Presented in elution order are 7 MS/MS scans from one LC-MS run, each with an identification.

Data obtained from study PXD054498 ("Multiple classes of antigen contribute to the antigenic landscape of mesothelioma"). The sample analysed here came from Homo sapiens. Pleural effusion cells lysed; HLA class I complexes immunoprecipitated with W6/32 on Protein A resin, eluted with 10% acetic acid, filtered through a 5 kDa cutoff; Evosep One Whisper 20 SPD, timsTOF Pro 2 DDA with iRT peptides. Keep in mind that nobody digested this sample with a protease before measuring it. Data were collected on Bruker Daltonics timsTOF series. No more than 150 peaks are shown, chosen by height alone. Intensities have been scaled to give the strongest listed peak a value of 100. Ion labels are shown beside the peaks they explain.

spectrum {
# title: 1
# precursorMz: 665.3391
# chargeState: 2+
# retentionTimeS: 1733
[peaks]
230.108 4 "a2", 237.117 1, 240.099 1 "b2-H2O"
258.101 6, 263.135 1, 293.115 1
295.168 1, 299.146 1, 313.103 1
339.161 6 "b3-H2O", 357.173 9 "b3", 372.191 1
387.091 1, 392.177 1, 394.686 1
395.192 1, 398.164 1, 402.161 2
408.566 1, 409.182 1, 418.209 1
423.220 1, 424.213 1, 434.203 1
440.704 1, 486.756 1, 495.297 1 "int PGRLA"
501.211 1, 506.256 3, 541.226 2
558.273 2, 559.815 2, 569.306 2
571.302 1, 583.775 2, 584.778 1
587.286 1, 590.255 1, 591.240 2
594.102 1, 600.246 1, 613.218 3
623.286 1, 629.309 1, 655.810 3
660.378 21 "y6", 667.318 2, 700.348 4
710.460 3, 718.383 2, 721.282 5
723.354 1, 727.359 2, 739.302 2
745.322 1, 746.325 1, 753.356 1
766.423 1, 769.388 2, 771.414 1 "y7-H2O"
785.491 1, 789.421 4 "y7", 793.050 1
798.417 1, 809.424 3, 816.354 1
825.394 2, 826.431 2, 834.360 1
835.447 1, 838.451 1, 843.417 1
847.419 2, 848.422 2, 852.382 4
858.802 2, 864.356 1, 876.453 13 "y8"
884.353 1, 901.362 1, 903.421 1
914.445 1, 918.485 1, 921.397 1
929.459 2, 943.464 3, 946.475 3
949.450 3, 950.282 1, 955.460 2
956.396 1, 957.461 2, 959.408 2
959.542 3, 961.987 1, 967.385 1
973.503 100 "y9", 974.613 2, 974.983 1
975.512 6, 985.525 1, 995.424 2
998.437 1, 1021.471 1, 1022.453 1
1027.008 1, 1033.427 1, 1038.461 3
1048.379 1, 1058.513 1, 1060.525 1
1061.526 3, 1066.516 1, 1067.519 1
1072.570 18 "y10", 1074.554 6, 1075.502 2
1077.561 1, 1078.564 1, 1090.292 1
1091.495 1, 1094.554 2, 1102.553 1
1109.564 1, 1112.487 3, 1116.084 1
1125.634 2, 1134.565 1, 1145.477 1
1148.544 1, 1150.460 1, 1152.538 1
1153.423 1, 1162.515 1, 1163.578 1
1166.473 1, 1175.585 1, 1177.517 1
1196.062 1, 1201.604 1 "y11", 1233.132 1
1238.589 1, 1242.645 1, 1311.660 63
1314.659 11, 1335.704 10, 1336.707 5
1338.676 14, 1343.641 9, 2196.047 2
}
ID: QEVPSEPGRLAF
Match confidence: probable

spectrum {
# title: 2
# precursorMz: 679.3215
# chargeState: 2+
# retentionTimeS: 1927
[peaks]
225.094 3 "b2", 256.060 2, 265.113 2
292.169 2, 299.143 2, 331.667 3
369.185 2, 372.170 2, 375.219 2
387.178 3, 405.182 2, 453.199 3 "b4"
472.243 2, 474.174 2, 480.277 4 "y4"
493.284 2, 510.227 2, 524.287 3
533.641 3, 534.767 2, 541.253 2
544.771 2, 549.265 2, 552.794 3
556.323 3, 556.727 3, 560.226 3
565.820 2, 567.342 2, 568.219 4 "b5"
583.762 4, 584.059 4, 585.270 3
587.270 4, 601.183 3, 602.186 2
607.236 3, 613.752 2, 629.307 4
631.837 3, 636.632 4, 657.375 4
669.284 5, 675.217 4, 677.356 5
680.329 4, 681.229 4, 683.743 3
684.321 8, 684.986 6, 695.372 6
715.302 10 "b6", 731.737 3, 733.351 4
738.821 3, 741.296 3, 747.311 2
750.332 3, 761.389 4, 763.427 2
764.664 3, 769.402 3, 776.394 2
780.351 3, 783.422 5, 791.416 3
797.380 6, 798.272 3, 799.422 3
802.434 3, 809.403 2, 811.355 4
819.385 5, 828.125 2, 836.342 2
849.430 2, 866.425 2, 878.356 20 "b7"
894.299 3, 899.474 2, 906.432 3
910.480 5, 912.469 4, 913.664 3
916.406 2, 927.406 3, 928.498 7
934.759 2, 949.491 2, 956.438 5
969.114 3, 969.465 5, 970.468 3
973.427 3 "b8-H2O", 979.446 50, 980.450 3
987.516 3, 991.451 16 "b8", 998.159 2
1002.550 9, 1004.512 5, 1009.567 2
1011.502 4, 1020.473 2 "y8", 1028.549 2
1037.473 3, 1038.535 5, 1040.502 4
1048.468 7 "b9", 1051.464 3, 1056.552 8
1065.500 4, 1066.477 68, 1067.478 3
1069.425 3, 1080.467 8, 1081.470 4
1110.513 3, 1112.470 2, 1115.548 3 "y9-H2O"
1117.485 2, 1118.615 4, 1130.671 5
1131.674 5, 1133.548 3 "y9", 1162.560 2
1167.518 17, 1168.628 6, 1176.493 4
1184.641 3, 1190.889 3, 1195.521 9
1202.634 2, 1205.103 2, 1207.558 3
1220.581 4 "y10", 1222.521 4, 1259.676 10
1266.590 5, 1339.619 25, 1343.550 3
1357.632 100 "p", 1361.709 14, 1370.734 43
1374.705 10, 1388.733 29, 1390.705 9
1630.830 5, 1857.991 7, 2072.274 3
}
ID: HSLDDFYIGKY
Match confidence: probable

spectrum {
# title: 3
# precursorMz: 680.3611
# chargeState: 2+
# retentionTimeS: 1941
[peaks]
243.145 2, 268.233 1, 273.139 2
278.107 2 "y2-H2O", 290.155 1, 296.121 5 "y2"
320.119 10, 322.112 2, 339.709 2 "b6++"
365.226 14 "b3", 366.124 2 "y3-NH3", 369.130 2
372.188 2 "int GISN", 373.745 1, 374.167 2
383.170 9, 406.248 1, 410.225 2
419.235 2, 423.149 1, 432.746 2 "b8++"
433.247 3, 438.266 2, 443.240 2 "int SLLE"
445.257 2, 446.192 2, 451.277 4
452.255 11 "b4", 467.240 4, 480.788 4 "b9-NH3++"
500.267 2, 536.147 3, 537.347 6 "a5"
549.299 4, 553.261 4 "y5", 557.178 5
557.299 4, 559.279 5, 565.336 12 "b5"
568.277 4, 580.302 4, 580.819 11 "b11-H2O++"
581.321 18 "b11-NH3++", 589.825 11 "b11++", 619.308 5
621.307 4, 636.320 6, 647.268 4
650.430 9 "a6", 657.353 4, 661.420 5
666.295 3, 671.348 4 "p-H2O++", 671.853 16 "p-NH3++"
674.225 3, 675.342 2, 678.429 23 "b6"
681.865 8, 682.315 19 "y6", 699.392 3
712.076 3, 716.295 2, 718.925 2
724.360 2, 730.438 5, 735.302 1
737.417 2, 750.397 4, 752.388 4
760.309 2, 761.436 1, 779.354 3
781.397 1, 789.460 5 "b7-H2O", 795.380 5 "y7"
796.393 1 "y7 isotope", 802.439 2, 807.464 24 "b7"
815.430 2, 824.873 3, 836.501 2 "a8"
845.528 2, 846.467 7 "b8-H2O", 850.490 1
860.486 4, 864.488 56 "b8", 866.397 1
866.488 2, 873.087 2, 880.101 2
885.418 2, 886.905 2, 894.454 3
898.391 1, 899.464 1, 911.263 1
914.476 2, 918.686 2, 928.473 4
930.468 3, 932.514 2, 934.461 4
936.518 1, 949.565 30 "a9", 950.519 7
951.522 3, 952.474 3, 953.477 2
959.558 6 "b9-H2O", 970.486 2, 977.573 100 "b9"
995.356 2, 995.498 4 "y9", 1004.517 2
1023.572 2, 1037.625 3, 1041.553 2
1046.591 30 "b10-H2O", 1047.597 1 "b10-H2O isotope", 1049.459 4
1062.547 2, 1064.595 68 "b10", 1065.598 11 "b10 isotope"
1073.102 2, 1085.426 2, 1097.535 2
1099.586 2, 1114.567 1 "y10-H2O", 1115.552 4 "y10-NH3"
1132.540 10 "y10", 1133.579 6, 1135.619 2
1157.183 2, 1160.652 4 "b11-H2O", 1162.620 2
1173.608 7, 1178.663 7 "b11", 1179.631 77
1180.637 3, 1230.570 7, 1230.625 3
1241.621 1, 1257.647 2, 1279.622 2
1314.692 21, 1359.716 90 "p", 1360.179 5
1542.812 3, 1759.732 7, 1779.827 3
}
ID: KVHSLLEGISNY
Match confidence: secure

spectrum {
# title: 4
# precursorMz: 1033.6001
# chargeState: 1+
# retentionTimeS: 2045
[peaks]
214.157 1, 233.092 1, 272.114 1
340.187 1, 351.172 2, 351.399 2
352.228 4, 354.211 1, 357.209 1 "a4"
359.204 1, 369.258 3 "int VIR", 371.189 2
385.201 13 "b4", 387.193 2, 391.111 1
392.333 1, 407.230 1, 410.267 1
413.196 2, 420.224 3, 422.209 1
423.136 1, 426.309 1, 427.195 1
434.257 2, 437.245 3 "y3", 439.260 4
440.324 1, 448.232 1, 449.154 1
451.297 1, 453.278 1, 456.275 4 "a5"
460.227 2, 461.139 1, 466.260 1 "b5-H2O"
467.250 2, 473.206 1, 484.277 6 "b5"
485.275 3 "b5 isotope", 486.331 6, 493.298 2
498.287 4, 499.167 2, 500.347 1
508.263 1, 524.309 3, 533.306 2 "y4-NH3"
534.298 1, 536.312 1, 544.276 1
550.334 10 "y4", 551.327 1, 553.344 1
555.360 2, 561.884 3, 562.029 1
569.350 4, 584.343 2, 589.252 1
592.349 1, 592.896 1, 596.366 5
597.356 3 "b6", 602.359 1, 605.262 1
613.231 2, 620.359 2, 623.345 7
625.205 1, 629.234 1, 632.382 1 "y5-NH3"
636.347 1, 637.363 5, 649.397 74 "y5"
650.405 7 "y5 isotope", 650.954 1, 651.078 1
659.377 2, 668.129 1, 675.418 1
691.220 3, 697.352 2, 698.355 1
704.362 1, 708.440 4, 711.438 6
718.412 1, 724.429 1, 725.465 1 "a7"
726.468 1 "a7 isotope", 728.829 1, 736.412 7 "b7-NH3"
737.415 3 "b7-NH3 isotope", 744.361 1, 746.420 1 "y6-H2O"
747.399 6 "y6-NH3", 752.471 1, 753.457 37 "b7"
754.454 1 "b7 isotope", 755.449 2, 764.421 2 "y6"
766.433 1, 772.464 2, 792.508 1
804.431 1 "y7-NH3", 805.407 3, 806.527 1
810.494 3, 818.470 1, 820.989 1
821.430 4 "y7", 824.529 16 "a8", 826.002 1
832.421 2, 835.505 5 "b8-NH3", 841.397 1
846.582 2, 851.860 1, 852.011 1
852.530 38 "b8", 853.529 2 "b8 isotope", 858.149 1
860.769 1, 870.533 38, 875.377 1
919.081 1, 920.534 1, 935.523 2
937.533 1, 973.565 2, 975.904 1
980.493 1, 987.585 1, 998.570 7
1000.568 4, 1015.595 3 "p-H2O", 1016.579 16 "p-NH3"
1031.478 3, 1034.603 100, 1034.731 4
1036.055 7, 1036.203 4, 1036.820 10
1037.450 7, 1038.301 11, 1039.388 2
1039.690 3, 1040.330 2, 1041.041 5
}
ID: VIGDVIRVY
Match confidence: secure

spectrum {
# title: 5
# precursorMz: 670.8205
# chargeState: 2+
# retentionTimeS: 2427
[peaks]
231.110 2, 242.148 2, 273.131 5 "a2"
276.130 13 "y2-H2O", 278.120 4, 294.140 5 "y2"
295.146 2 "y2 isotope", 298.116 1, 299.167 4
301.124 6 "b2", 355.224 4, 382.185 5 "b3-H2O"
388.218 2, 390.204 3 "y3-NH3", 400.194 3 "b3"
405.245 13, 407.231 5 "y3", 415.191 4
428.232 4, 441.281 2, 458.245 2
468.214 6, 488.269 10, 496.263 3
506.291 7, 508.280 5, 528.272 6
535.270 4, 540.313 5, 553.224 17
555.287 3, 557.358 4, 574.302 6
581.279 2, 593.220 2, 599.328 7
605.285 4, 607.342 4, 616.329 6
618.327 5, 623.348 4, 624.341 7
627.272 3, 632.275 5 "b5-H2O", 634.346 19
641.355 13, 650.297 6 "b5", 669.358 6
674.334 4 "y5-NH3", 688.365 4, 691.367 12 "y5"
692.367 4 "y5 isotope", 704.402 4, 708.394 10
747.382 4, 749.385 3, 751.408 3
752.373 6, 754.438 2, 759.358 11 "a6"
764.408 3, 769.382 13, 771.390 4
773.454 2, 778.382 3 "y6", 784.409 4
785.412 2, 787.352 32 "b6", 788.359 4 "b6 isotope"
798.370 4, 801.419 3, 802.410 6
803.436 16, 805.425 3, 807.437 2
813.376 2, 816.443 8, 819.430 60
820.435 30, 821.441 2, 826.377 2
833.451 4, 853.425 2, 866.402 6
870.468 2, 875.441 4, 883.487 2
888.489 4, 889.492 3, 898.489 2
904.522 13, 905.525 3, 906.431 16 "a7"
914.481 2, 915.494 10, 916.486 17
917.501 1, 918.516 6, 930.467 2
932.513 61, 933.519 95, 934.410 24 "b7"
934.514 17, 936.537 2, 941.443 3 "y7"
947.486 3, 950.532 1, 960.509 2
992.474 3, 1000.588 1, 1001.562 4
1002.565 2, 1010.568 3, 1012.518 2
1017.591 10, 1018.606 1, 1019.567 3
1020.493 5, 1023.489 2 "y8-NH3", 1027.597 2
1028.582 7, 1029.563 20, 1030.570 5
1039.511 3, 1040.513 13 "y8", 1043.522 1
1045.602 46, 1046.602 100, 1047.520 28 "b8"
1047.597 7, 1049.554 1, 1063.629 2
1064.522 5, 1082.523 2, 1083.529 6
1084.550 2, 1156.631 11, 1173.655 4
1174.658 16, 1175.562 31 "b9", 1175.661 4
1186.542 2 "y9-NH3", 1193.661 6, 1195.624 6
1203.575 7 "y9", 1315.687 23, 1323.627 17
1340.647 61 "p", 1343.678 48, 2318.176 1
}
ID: HYVYSHFLQF
Match confidence: secure
Likely interfering peptide: KYITQGQLLQF [z=2] - b3 = 405.245 | b4 = 506.291 | b5 = 634.346 | b7 = 819.430 | y7 = 833.451 | b8 = 932.513 | b9 = 1045.602 | b10 = 1173.655

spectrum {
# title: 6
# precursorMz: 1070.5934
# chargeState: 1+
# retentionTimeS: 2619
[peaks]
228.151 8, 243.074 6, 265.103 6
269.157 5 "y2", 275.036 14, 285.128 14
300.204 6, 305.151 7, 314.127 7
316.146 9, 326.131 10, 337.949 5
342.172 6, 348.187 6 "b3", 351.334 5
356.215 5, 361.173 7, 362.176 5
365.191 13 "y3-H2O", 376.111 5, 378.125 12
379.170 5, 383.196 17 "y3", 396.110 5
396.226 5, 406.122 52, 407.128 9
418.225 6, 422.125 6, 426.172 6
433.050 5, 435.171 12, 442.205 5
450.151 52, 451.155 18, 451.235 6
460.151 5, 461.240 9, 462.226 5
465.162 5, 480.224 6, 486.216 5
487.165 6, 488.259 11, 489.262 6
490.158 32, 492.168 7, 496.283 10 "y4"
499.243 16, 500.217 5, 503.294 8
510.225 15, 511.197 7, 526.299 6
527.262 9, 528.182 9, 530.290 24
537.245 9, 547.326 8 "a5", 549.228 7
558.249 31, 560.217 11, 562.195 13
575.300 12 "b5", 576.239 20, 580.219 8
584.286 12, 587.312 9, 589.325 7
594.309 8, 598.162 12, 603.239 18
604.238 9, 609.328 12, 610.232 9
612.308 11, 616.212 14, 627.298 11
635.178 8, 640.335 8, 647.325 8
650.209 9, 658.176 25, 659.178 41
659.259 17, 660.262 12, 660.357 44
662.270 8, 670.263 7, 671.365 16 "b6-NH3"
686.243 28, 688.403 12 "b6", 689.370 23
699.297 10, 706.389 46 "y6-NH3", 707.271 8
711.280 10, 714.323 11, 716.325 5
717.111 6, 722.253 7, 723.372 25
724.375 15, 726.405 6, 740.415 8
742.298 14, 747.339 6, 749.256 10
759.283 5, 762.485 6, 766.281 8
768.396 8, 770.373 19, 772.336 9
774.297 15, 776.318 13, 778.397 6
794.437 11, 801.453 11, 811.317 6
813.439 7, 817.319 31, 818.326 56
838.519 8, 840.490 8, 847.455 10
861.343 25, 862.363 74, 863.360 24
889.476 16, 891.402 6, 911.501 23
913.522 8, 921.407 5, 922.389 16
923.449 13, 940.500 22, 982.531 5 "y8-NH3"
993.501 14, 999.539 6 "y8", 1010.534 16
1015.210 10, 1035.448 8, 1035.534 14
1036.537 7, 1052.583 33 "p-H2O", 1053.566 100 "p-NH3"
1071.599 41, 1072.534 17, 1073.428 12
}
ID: AYLLNLNHL
Match confidence: probable

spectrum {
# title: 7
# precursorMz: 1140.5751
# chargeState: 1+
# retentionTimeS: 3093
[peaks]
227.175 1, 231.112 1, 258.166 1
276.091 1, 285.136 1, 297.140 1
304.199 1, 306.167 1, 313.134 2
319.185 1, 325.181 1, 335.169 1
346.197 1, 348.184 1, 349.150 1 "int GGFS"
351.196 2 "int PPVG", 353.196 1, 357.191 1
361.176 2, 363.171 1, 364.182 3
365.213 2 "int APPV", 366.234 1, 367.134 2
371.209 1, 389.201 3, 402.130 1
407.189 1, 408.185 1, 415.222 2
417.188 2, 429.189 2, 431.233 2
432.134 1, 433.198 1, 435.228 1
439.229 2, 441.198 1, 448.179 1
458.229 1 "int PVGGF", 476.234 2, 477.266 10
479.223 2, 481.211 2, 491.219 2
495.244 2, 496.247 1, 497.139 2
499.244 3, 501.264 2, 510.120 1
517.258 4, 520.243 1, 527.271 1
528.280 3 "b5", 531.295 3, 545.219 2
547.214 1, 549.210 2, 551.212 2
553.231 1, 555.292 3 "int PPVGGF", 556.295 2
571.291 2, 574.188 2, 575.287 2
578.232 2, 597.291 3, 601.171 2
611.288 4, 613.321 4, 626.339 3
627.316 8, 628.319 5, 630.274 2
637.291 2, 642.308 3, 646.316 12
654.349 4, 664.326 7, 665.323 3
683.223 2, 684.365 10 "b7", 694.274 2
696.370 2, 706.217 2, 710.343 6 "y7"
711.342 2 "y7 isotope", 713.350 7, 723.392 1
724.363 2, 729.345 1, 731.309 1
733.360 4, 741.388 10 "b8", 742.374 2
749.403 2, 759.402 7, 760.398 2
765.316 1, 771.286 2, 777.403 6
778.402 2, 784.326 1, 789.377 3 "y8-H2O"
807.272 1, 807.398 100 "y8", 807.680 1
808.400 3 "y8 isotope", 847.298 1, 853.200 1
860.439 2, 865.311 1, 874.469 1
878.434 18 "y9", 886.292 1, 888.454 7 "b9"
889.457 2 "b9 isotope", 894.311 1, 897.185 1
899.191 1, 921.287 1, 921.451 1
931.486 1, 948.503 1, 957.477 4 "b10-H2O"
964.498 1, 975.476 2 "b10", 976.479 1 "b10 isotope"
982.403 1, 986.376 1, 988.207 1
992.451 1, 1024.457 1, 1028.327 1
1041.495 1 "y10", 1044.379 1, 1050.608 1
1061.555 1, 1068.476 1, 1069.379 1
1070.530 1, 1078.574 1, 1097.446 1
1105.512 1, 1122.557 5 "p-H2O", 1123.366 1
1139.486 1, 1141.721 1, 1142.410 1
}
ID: VYAPPVGGFSF
Match confidence: secure